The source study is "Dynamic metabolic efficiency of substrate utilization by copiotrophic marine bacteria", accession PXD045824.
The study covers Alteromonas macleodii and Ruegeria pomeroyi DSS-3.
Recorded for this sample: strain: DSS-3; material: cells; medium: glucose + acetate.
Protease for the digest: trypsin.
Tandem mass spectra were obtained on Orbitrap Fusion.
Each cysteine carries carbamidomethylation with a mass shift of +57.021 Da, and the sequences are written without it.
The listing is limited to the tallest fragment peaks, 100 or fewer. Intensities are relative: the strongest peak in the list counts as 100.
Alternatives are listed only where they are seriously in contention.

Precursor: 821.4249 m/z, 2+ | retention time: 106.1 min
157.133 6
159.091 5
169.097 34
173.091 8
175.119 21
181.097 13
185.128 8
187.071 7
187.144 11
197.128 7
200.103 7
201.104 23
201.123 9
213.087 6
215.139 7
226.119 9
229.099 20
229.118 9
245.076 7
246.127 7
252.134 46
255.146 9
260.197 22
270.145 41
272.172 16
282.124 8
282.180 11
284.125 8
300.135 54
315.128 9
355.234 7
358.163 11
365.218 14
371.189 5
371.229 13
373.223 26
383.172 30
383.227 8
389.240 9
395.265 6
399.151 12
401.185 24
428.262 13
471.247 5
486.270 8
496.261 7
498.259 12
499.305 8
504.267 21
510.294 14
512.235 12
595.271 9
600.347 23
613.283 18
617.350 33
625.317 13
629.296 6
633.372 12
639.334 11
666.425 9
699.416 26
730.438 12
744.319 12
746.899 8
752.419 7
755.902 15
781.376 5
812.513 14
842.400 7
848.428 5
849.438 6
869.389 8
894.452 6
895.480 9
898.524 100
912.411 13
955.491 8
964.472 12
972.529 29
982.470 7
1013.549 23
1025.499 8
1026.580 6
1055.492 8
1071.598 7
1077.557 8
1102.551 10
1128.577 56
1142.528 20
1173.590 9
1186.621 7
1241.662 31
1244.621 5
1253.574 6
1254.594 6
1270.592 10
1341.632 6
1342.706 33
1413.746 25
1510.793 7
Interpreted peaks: y_2 +IK at 260.197 | y_3 +E at 389.240 | y_4 +D at 504.267 | y_5 +L at 617.350 | y_6 +I at 730.438 | y_8 +PA at 898.524 | y_9 +D at 1013.549 | y_10 +D at 1128.577 | y_11 +I at 1241.662 | y_12 +T at 1342.706 | y_13 +A at 1413.746 | y_14 +P at 1510.793 | y_14(2+) at 755.902 | b_2 +MP at 229.099 | b_3 +A at 300.135 | b_4 +T at 401.185 | b_6 +ID at 629.296 | b_7 +D at 744.319 | b_9 +PA at 912.411 | b_10 +I at 1025.499 | y_3-H2O at 371.229 | y_14-H2O(2+) at 746.899 | b_3-H2O at 282.124 | b_4-H2O at 383.172 | b_5-H2O at 496.261 | a_2 at 201.104 | internal-AI-CO at 157.133 | internal-PA at 169.097 | internal-AT at 173.091 | internal-AI at 185.128 | internal-TI-CO at 187.144 | internal-TI-H2O at 197.128 | internal-ID-CO at 201.123 | internal-DP at 213.087 | internal-TI at 215.139 | internal-ID at 229.118 | internal-DE at 245.076 | internal-PAT-H2O at 252.134 | internal-PAT at 270.145 | internal-PAI at 282.180 | internal-DPA at 284.125 | internal-LDE at 358.163 | internal-PATI at 383.227 | internal-PAIL at 395.265 | internal-DDPA at 399.151 | internal-ILDE at 471.247 | internal-PATID at 498.259 | internal-PAILD at 510.294 | internal-PATIDD at 613.283 | internal-PAILDE at 639.334
Ranking:
1. MPATIDDPAILDEIK [0.99]
PTMs: none; Mass error: +1.3 ppm; Bonds covered: 12 of 14; From protein: Propionate--CoA ligase (prpE, Q5LPB4); Order taken from the database: P8-A9, I14-K15
Probably co-isolated: ADLAQSCFDFLPTR, charge 2, m/z 820.89; its peaks: y_1 at 175.119 | b_2 at 187.071 | b_4 at 371.189 | y_5 at 633.372 | y_8 at 1055.492 | y_9 at 1142.528 | y_10 at 1270.592 | y_11 at 1341.632